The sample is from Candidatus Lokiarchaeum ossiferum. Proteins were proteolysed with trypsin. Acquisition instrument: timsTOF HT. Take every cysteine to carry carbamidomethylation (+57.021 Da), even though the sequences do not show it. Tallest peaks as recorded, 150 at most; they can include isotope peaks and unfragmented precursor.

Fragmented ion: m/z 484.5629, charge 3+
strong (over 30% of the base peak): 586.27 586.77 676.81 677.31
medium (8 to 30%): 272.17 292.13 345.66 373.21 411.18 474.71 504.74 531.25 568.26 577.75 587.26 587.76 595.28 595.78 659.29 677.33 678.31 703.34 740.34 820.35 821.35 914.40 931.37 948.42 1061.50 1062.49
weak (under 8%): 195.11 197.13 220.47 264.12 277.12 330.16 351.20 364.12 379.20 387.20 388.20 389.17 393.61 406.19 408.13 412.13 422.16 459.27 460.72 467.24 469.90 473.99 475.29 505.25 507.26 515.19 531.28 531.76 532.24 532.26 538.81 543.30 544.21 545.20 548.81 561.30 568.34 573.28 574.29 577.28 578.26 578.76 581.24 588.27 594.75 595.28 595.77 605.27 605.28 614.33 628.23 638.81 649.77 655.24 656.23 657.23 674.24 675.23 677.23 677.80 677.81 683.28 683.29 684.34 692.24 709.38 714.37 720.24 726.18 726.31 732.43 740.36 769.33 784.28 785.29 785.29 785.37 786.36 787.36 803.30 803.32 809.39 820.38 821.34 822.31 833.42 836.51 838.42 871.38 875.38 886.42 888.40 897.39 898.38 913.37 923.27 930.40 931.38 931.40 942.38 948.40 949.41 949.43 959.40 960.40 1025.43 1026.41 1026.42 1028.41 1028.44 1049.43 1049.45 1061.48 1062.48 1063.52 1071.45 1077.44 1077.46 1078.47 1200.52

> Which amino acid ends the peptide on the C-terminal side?
K, lysine.

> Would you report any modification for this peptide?
No modification to report.

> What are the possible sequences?
- VYQLQHDYEEK (confidence 99%)

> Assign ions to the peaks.
m/z 387.20: y3-H2O
m/z 422.16: internal YEE
m/z 474.71: y7++
m/z 531.25: y8++
m/z 544.21: internal QHDY
m/z 545.20: internal HDYE
m/z 568.26: y4
m/z 586.27: y9-H2O++
m/z 586.77: y9-NH3++
m/z 595.28: y9++
m/z 614.33: b5-H2O
m/z 676.81: y10++
m/z 677.31: y10++ iso1
m/z 677.81: y10++ iso2
m/z 678.31: y10++ iso3
m/z 683.28: y5
m/z 803.32: y6-NH3
m/z 820.35: y6
m/z 821.35: y6 iso1
m/z 930.40: y7-H2O
m/z 931.38: y7-NH3
m/z 948.40: y7
m/z 1061.50: y8
m/z 1062.49: y8 iso1

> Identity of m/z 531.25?
mz=531.25; ion=y8++; description=the last 8 residues (LQHDYEEK), charge 2+

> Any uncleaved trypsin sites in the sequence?
No site was missed.